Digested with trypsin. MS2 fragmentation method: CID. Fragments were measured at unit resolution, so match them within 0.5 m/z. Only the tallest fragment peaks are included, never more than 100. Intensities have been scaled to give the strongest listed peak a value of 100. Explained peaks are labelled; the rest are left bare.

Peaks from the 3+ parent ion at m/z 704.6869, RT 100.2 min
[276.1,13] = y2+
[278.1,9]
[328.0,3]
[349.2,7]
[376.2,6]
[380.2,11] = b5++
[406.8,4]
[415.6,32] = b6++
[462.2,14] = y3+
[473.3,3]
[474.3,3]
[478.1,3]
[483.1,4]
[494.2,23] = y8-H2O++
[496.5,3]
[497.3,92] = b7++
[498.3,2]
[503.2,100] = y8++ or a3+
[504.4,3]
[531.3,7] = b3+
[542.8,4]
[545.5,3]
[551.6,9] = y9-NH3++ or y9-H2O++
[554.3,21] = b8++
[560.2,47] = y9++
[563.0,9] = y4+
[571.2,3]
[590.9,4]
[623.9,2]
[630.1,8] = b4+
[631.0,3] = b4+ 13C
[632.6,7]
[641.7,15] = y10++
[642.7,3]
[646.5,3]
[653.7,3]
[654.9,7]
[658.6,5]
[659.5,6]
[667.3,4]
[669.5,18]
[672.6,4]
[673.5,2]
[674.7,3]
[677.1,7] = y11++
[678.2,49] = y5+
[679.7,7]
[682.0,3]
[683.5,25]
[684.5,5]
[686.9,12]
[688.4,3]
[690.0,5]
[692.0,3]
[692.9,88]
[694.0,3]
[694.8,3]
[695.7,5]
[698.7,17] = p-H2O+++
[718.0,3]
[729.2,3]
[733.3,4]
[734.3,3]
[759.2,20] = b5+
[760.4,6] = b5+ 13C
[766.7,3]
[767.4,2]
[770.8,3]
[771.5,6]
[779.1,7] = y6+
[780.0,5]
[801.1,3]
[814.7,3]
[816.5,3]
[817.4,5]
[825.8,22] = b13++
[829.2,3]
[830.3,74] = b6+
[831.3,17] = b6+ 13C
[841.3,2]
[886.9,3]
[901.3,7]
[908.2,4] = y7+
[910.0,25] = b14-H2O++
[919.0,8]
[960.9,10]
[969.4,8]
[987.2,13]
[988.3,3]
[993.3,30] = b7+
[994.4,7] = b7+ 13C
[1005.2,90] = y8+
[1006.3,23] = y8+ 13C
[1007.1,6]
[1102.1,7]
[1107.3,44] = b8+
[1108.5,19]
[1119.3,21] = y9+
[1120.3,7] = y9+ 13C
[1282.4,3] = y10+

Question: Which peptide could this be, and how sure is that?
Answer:
1. (tmt)-LSTVEAYNPETDTWTR 0.99

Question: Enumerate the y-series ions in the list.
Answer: y2, y3, y4, y5, y6, y7, y8, y9, y10 and y11.

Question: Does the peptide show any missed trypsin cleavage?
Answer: No, none.